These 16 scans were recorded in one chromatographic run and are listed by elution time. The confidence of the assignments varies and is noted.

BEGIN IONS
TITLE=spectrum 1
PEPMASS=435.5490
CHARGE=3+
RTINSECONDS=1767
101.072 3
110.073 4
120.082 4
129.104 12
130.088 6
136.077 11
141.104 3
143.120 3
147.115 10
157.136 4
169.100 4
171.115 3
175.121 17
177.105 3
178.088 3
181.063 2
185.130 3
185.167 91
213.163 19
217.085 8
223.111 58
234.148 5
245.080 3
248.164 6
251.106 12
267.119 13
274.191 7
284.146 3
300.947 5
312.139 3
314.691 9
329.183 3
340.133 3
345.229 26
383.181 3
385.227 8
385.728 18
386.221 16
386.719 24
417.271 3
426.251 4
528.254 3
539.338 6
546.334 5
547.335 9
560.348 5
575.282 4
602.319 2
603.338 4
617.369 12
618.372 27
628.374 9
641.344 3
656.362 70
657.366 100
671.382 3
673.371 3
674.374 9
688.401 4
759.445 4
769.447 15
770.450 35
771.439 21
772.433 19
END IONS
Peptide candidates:
#1 TM[Oxidation]DHLNTELSK (tentative)
Neutral mass: 1303.625 Da
Fragment ions: 110.073: imm(H); 129.104: y1-H2O; 130.088: y1-NH3; 147.115: y1; 234.148: y2

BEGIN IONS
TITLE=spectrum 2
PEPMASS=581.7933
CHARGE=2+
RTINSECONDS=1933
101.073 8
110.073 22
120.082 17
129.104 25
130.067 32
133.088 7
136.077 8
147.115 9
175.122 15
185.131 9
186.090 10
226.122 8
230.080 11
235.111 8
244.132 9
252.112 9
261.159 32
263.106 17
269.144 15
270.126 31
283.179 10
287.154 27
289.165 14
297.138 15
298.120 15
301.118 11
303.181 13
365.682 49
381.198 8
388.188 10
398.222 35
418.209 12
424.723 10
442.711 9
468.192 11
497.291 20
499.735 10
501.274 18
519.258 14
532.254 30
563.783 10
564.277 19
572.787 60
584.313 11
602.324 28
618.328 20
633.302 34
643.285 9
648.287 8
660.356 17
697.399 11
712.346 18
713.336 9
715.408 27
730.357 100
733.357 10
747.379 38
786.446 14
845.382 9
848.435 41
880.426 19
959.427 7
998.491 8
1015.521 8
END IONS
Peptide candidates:
#1 QWTSYVHNK (firm)
Monoisotopic mass: 1161.5567 Da; Bond coverage: 7 of 8; Neutral mass: 1161.572 Da; Order not fixed by the main ion series: Q1-W2
Fragment ions: 101.073: a1; 110.073: imm(H); 129.104: y1-H2O; 136.077: imm(Y); 147.115: y1; 244.132: y2-NH3; 252.112: internal HN; 261.159: y2; 287.154: a2; 297.138: b2-H2O; 298.120: b2-NH3; 365.682: y6-NH3++; 381.198: y3-NH3; 398.222: y3; 424.723: y7++; 442.711: b7-H2O++; 497.291: y4; 499.735: b8-H2O++; 572.787: prec-H2O++; 648.287: b5-H2O; 660.356: y5; 730.357: y6-NH3; 747.379: y6; 848.435: y7
Probably mixed in: SGDKITIANDPTNENR, 3+, precursor 582.29. Ions: 175.122: y1; 289.165: y2; 388.188: b4; 418.209: y3; 501.274: b5; 532.254: y4; 602.324: b6; 633.302: y5; 715.408: b7; 786.446: b8; 845.382: y7; 959.427: y8; 1015.521: b10

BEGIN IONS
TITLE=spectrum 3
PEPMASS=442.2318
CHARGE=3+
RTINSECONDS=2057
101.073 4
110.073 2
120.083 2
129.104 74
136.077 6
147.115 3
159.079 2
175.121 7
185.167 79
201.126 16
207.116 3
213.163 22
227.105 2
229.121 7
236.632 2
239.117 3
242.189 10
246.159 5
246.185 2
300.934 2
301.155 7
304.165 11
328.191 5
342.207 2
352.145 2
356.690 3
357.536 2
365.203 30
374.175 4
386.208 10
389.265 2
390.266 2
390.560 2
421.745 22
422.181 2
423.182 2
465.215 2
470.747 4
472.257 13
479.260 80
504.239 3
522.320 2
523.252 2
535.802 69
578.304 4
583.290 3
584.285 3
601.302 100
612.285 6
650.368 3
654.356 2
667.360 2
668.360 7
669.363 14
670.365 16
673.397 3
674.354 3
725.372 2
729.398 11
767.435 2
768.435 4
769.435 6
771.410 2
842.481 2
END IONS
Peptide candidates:
#1 THPEFIQPEAR (good)
Monoisotopic mass: 1323.6571 Da; Bond coverage: 7 of 10; Neutral mass: 1323.674 Da; Order not fixed by the main ion series: T1-H2, P3-E4, P8-E9
Fragment ions: 101.073: imm(Q); 110.073: imm(H); 120.083: imm(F); 175.121: y1; 236.632: y4++; 239.117: b2; 246.159: y2; 465.215: b4; 472.257: y4; 583.290: y5-NH3; 612.285: b5; 725.372: b6

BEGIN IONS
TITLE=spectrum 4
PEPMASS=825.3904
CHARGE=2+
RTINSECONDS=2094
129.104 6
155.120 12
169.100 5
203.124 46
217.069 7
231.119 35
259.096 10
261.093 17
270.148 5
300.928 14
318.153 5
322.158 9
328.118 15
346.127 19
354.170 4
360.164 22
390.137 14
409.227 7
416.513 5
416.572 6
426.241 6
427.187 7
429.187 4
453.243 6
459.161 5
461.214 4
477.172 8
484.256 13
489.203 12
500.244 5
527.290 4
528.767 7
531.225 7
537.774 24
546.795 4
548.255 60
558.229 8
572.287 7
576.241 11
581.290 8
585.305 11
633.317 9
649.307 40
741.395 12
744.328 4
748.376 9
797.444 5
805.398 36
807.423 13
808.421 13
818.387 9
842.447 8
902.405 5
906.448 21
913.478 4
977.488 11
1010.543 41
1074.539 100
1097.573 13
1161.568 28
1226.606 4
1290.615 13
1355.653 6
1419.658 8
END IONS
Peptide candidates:
#1 VMEESPATGVTPEM[Oxidation]R (firm)
Monoisotopic mass: 1648.7437 Da; Bond coverage: 11 of 14; Neutral mass: 1648.766 Da; Order not fixed by the main ion series: V1-M2, P12-E13, M14-R15
Fragment ions: 169.100: internal PA; 203.124: a2; 231.119: b2; 259.096: internal EE; 261.093: internal ME; 270.148: internal PAT; 322.158: y2; 328.118: internal EES-H2O; 346.127: internal EES; 360.164: b3; 390.137: internal MEE; 426.241: internal PATGV; 461.214: a4; 477.172: internal MEES; 484.256: y4-CH4SO; 489.203: b4; 527.290: internal PATGVT; 528.767: y10-H2O++; 531.225: y4-NH3; 537.774: y10++; 548.255: y4; 558.229: b5-H2O; 572.287: y11-H2O++; 576.241: b5; 581.290: y11++; 585.305: y5-CH4SO; 649.307: y5; 741.395: y7-CH4SO; 744.328: b7; 748.376: y6; 805.398: y7; 842.447: y8-CH4SO; 902.405: b9; 906.448: y8; 977.488: y9; 1010.543: y10-CH4SO; 1074.539: y10; 1097.573: y11-CH4SO; 1161.568: y11; 1290.615: y12; 1355.653: y13-CH4SO; 1419.658: y13

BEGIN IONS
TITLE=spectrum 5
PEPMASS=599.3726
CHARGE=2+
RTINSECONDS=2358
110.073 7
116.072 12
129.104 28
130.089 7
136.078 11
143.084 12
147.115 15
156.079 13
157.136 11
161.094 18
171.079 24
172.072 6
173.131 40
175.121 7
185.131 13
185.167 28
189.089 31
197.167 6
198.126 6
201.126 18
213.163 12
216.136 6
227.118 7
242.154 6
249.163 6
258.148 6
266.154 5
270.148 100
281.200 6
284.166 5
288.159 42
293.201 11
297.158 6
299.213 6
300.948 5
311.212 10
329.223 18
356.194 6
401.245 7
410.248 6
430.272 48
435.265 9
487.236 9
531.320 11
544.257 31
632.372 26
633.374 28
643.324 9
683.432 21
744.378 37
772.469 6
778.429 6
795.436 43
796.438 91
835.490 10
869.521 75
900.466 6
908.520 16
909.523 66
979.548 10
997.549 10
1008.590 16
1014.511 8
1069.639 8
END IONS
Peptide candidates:
#1 KSIPGPLGSTIK (good)
Monoisotopic mass: 1196.7129 Da; Bond coverage: 5 of 11; From protein: Glutathione peroxidase (C122C_1780, A0A9Q3SZB2); Neutral mass: 1196.731 Da; Order not fixed by the main ion series: G5-I11
Fragment ions: 129.104: y1-H2O; 130.089: y1-NH3; 147.115: y1; 198.126: b2-H2O; 216.136: b2; 311.212: b3-H2O; 329.223: b3; 410.248: b9-H2O++; 430.272: y4-H2O; 435.265: y9++; 772.469: y8; 869.521: y9; 1069.639: y11
Probably mixed in: STVIYTTPSVK, 2+, precursor 598.34. Ions: 189.089: b2; 288.159: b3; 401.245: b4; 531.320: y5; 632.372: y6; 795.436: y7; 908.520: y8

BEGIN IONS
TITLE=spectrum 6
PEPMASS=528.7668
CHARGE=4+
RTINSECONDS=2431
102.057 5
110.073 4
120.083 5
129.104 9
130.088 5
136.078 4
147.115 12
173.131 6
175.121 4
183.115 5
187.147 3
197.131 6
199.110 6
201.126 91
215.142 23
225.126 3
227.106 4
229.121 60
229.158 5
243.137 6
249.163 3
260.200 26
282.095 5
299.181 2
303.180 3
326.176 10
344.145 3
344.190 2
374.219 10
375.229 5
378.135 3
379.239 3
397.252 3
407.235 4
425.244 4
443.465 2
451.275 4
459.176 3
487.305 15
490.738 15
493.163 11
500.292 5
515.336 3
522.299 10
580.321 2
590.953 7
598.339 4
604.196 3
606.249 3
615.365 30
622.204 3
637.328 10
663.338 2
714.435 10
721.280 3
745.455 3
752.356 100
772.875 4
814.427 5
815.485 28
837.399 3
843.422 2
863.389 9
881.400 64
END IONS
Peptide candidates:
#1 DLLPEGYTNAHSPHGQFTK (good)
Monoisotopic mass: 2111.0072 Da; Bond coverage: 7 of 18; From protein: Isoleucine--tRNA ligase (ileS, A0ABP2B3B0); Neutral mass: 2111.038 Da; Order not fixed by the main ion series: D1-L2, G6-S12, P13-H14, G15-T18
Fragment ions: 102.057: imm(E); 110.073: imm(H); 120.083: imm(F); 129.104: y1-H2O; 130.088: y1-NH3; 136.078: imm(Y); 147.115: y1; 201.126: a2; 229.121: b2; 443.465: y16++++; 580.321: y5; 590.953: y16+++; 772.875: y14++; 814.427: y7; 837.399: y15++

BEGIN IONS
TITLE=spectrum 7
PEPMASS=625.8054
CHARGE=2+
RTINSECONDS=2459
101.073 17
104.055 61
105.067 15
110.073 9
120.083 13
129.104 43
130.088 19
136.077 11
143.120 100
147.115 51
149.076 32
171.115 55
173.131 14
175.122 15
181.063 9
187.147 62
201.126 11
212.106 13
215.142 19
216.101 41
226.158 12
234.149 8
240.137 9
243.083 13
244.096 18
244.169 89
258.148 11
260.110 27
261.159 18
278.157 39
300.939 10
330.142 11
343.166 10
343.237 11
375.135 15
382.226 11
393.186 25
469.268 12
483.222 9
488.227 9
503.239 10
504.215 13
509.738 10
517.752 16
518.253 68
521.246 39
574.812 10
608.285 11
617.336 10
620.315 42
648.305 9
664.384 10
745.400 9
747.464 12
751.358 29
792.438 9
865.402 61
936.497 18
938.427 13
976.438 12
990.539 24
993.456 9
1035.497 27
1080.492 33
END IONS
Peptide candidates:
#1 GLSQNMVQDMK (firm)
Monoisotopic mass: 1249.5795 Da; Bond coverage: 9 of 10; From protein: Glycosyltransferase (C122C_0280, A0A9Q3SXD2); Neutral mass: 1249.596 Da; Order not fixed by the main ion series: G1-L2
Fragment ions: 101.073: imm(Q); 104.055: imm(M); 129.104: y1-H2O; 130.088: y1-NH3; 143.120: a2; 147.115: y1; 171.115: b2; 173.131: internal LS-CO; 201.126: internal LS; 216.101: internal SQ; 240.137: b3-H2O; 244.096: internal QD; 258.148: b3; 278.157: y2; 330.142: internal SQN; 343.166: internal VQD; 375.135: internal QDM; 393.186: y3; 483.222: b5-NH3; 488.227: y8-H2O++; 503.239: y4-H2O; 504.215: y4-NH3; 521.246: y4; 620.315: y5; 751.358: y6; 865.402: y7; 976.438: y8-NH3; 993.456: y8; 1080.492: y9

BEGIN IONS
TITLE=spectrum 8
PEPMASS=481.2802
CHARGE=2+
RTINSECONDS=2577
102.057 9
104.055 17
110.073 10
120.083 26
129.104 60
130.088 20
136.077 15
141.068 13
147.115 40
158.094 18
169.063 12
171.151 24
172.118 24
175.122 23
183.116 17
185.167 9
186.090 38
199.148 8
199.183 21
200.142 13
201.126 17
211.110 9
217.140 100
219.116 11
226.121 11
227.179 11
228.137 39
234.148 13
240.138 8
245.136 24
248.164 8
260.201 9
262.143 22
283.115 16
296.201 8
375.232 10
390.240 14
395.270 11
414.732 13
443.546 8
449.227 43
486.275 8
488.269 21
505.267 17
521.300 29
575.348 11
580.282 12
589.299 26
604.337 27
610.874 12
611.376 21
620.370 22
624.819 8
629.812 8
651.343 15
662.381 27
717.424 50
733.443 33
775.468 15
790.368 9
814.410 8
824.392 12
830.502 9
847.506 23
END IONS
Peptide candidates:
#1 MIIVDGVSK (firm)
Monoisotopic mass: 960.5314 Da; Bond coverage: 7 of 8; Neutral mass: 960.546 Da; Order not fixed by the main ion series: G6-V7
Fragment ions: 104.055: imm(M); 129.104: y1-H2O; 130.088: y1-NH3; 147.115: y1; 217.140: a2; 234.148: y2; 245.136: b2; 390.240: y4; 505.267: y5; 604.337: y6; 717.424: y7; 830.502: y8

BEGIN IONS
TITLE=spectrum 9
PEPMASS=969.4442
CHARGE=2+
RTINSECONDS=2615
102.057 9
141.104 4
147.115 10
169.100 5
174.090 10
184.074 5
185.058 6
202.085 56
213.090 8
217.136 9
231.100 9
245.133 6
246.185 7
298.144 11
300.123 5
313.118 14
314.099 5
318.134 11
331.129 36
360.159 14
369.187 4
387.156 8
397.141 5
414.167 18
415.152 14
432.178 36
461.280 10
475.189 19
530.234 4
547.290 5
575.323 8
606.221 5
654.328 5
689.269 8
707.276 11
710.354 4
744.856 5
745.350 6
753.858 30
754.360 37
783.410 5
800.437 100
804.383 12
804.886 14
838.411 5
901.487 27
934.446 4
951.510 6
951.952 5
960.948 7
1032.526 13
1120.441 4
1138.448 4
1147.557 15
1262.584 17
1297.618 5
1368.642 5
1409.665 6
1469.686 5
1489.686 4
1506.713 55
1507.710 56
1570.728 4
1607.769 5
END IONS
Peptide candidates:
#1 NSETPFDDMTPQNSQVK (firm)
Monoisotopic mass: 1936.8473 Da; Bond coverage: 13 of 16; Neutral mass: 1936.874 Da; Order not fixed by the main ion series: N1-S2, P11-Q12, S14-Q15
Fragment ions: 102.057: imm(E); 147.115: y1; 174.090: a2; 184.074: b2-H2O; 185.058: b2-NH3; 202.085: b2; 213.090: internal ET-H2O; 217.136: internal PF-CO; 231.100: internal ET; 245.133: internal PF; 246.185: y2; 300.123: internal SET-H2O; 313.118: b3-H2O; 314.099: b3-NH3; 318.134: internal SET; 331.129: b3; 360.159: internal PFD; 414.167: b4-H2O; 415.152: b4-NH3; 432.178: b4; 461.280: y4; 475.189: internal PFDD; 575.323: y5; 654.328: internal PQNSQV; 707.276: internal PFDDMT; 744.856: y13-H2O++; 745.350: y13-NH3++; 753.858: y13++; 754.360: y13++ isotope; 783.410: y7-NH3; 800.437: y7; 804.383: y14++; 804.886: y14++ isotope; 901.487: y8; 1032.526: y9; 1120.441: b10-H2O; 1138.448: b10; 1147.557: y10; 1262.584: y11; 1409.665: y12; 1489.686: y13-NH3; 1506.713: y13; 1507.710: y13 isotope; 1607.769: y14

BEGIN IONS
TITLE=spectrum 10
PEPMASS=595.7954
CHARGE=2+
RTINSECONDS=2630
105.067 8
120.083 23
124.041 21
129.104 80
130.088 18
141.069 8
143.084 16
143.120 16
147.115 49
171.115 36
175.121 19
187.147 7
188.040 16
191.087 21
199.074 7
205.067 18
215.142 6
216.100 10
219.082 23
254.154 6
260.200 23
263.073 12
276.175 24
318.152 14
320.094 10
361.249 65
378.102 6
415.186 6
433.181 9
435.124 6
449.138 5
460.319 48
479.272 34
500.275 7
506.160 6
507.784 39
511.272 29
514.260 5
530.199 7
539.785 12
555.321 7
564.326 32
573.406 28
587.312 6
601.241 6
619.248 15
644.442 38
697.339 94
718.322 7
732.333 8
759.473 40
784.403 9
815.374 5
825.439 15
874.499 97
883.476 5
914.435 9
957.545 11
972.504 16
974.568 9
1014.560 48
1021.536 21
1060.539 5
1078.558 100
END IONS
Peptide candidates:
#1 SMFKPYFDR (good)
Monoisotopic mass: 1189.5590 Da; Bond coverage: 4 of 8; Neutral mass: 1189.576 Da; Order not fixed by the main ion series: S1-M2, P5-D8
Fragment ions: 120.083: imm(F); 175.121: y1; 191.087: a2; 219.082: b2; 697.339: y5; 825.439: y6; 972.504: y7
Probably mixed in: IGM[Oxidation]DDAIVTIK, 2+, precursor 596.33. Ions: 147.115: y1; 171.115: b2; 260.200: y2; 318.152: b3; 361.249: y3; 433.181: b4; 460.319: y4; 573.406: y5; 619.248: b6; 644.442: y6; 732.333: b7; 759.473: y7; 874.499: y8; 1021.536: y9; 1078.558: y10

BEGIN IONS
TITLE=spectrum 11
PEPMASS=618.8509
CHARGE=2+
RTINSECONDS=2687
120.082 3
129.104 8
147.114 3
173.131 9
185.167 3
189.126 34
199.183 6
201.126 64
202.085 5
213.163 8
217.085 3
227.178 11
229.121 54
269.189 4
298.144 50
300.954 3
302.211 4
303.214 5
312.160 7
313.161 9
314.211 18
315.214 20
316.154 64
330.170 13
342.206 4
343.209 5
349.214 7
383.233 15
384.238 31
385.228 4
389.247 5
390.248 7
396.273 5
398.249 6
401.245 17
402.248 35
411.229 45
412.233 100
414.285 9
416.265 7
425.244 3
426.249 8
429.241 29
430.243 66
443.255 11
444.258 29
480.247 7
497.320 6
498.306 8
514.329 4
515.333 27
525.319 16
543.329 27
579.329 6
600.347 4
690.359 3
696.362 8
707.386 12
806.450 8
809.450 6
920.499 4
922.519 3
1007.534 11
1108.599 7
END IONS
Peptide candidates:
#1 KGELLMIYNR (good)
Monoisotopic mass: 1235.6696 Da; Bond coverage: 4 of 9; Neutral mass: 1235.687 Da; Order not fixed by the main ion series: G2-E3, M6-R10
Fragment ions: 298.144: b3-NH3; 411.229: b4-NH3; 696.362: y5; 809.450: y6; 922.519: y7; 1108.599: y9

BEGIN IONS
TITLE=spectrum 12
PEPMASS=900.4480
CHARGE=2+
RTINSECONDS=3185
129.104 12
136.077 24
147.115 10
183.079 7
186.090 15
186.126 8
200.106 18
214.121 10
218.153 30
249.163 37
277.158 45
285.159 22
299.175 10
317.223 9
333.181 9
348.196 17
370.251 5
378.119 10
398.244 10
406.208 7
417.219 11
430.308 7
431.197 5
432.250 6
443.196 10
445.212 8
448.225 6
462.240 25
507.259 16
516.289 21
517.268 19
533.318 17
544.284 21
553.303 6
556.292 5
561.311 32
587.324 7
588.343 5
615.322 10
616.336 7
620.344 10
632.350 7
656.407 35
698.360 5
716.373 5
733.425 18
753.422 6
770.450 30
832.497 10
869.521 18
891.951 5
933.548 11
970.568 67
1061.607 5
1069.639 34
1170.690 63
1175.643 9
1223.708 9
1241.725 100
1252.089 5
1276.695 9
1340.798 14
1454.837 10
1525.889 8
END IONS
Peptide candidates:
#1 [Gln->pyro-Glu]-QFTTLDTHDGIGVVDAK (good)
Monoisotopic mass: 1798.8737 Da; Bond coverage: 5 of 16; Neutral mass: 1798.881 Da; Order not fixed by the main ion series: Q1-I11, G12-V13
Fragment ions: 129.104: y1-H2O; 147.115: y1; 218.153: y2; 333.181: y3; 432.250: y4; 443.196: b4-H2O; 588.343: y6; 891.951: prec-NH3++

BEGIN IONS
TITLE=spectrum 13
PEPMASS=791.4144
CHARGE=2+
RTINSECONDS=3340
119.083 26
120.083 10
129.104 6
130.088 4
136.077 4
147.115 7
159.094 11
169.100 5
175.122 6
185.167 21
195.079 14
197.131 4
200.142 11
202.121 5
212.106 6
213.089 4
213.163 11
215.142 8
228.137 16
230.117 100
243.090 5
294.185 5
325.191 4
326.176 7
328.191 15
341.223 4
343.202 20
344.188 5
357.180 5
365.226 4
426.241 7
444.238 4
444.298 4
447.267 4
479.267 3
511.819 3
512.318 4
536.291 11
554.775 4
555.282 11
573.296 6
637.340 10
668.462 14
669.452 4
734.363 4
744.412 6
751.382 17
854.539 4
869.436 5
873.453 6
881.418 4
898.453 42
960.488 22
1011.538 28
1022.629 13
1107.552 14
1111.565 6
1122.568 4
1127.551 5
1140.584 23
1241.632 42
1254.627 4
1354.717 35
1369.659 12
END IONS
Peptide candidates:
#1 IVDFFSENADAVVR (good)
Monoisotopic mass: 1580.7835 Da; Bond coverage: 8 of 13; Neutral mass: 1580.814 Da; Order not fixed by the main ion series: I1-V2, N8-D10, A11-V13
Fragment ions: 120.083: imm(F); 175.122: y1; 185.167: a2; 213.163: b2; 328.191: b3; 444.298: y4; 744.412: y7; 873.453: y8; 960.488: y9; 1107.552: y10; 1254.627: y11; 1369.659: y12

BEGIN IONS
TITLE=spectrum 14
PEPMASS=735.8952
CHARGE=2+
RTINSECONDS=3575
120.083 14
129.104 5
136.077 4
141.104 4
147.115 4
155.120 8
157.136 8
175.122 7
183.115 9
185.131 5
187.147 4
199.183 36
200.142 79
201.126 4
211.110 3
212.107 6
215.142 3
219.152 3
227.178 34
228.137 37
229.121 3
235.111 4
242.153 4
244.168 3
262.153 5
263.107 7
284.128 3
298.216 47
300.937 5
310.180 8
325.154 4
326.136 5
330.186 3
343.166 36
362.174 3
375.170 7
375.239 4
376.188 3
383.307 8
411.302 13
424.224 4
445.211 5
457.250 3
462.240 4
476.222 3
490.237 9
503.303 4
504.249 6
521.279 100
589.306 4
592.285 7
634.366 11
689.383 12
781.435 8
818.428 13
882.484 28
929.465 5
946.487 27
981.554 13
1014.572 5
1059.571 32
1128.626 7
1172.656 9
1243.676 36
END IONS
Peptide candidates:
#1 NIDFVTFIPNYK (firm)
Monoisotopic mass: 1469.7555 Da; Bond coverage: 10 of 11; From protein: Homoserine kinase (thrB, A0A9Q3SXY0); Neutral mass: 1469.776 Da; Order not fixed by the main ion series: N1-I2
Fragment ions: 120.083: imm(F); 129.104: y1-H2O; 136.077: imm(Y); 147.115: y1; 183.115: internal VT-H2O; 200.142: a2; 201.126: internal VT; 211.110: b2-NH3; 212.107: internal PN; 228.137: b2; 229.121: internal ID; 235.111: internal DF-CO; 263.107: internal DF; 310.180: y2; 325.154: b3-H2O; 326.136: b3-NH3; 343.166: b3; 362.174: internal DFV; 375.170: internal PNY; 424.224: y3; 462.240: a4; 490.237: b4; 504.249: y4-NH3; 521.279: y4; 589.306: b5; 634.366: y5; 781.435: y6; 882.484: y7; 981.554: y8; 1128.626: y9

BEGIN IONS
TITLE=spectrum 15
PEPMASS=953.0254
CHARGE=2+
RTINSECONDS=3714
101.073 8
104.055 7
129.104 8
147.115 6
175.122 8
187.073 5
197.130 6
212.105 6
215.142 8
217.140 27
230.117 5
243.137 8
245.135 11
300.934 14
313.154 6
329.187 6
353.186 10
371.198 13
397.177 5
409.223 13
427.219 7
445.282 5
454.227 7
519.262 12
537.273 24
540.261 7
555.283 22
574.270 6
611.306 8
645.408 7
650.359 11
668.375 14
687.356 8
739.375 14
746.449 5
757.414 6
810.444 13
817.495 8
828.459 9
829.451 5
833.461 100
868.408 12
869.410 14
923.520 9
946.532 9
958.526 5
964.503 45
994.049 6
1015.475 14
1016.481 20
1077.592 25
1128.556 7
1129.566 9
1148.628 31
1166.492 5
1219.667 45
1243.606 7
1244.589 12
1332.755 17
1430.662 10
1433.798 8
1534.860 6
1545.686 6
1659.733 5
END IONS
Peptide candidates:
#1 EIQTTIAALMPGSFNALK (firm)
Monoisotopic mass: 1904.0077 Da; Bond coverage: 11 of 17; From protein: Cytidine deaminase (KII88_01895, A0AB35FXH6); Neutral mass: 1904.036 Da; Order not fixed by the main ion series: E1-I2, P11-F14, N15-L17
Fragment ions: 101.073: imm(Q); 104.055: imm(M); 129.104: y1-H2O; 147.115: y1; 212.105: internal QT-H2O; 215.142: a2; 230.117: internal QT; 243.137: b2; 353.186: b3-H2O; 371.198: b3; 445.282: y4; 555.283: b5-H2O; 574.270: internal PGSFNA; 668.375: b6-H2O; 757.414: b7; 810.444: b8-H2O; 828.459: b8; 833.461: y8; 964.503: y9; 1077.592: y10; 1148.628: y11; 1219.667: y12; 1332.755: y13; 1433.798: y14; 1534.860: y15
Probably mixed in: MLNDGEDLFEQAMSFR, 2+, precursor 951.93. Ions: 175.122: y1; 245.135: b2; 409.223: y3; 611.306: y5; 868.408: y7; 1015.475: y8

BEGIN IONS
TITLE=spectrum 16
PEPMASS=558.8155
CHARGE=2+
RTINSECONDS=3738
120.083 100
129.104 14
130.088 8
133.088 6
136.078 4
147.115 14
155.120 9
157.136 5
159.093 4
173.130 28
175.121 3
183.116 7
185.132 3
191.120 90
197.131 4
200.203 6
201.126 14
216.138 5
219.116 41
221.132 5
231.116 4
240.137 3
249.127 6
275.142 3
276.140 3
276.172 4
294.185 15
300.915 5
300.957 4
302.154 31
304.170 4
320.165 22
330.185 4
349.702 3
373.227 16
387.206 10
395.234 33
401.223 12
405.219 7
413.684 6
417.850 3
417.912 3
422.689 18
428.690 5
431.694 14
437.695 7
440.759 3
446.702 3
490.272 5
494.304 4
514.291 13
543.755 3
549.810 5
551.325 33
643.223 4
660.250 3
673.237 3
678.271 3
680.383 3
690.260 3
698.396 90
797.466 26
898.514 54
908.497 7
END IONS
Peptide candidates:
#1 AFTVFGVTFK (firm)
Monoisotopic mass: 1115.6015 Da; Bond coverage: 8 of 9; Neutral mass: 1115.616 Da; Order not fixed by the main ion series: A1-F2
Fragment ions: 120.083: imm(F); 129.104: y1-H2O; 130.088: y1-NH3; 147.115: y1; 173.130: internal TV-CO; 183.116: internal TV-H2O; 191.120: a2; 201.126: internal TV; 219.116: b2; 221.132: internal FT-CO; 231.116: internal FT-H2O; 249.127: internal FT; 276.172: y2-H2O; 294.185: y2; 302.154: b3-H2O; 304.170: internal VFG; 320.165: b3; 349.702: y6++; 395.234: y3; 401.223: b4-H2O; 405.219: internal TVFG; 440.759: y8-H2O++; 494.304: y4; 514.291: y9-H2O++; 549.810: prec-H2O++; 551.325: y5; 680.383: y6-H2O; 698.396: y6; 797.466: y7; 898.514: y8

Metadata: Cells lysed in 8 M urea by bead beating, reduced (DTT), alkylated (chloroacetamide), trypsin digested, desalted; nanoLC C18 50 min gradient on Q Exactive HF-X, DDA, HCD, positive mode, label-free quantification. Experimental condition: material: bacterial cells; medium: meat simulation medium; time: exponential growth phase. Proteolysis was carried out with trypsin. Acquisition: HCD on Q Exactive HF-X.